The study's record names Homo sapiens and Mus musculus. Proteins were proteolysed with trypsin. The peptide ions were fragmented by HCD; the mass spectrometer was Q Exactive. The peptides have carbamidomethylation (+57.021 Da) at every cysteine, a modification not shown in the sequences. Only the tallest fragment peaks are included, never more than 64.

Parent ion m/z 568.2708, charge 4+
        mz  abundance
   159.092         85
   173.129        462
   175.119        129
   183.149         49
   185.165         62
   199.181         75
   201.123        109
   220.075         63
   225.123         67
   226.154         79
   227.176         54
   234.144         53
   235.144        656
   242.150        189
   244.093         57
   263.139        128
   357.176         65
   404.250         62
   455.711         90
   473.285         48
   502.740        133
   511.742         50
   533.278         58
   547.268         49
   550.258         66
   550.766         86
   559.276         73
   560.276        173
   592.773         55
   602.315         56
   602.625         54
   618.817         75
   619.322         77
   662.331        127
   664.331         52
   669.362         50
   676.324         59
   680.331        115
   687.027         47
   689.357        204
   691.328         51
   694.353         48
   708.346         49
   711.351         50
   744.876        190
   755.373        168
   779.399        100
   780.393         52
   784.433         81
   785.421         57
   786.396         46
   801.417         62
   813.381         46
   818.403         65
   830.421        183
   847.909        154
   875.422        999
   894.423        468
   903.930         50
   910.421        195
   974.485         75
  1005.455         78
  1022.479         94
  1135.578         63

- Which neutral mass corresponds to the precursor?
  2269.054 Da, from (m/z − 1.00728) × 4.

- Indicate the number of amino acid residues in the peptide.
  It has 19 residues.

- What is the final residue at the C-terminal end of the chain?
  It is arginine (R).

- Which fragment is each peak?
  175.119 is y1; 676.324 is y5; 813.381 is y6; 910.421 is y7; 1135.578 is y9; 618.817 is y10++; 662.331 is y11++; 755.373 is y12++; 847.909 is y14++; 201.123 is b2; 173.129 is a2; 159.092 is immonium W; 619.322 is y10++ iso1

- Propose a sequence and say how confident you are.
  SICSQGQWSTPKPHCQVNR [firm, 99%]

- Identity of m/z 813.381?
  The identity of the m/z 813.381 peak is y6: the last 6 residues (HCQVNR), charge 1+.

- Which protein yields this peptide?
  Gamma-aminobutyric acid type B receptor subunit 1 (GABBR1, Q9UBS5, Homo sapiens), residues 143 to 161; the same sequence is also encoded elsewhere (other genes: 1).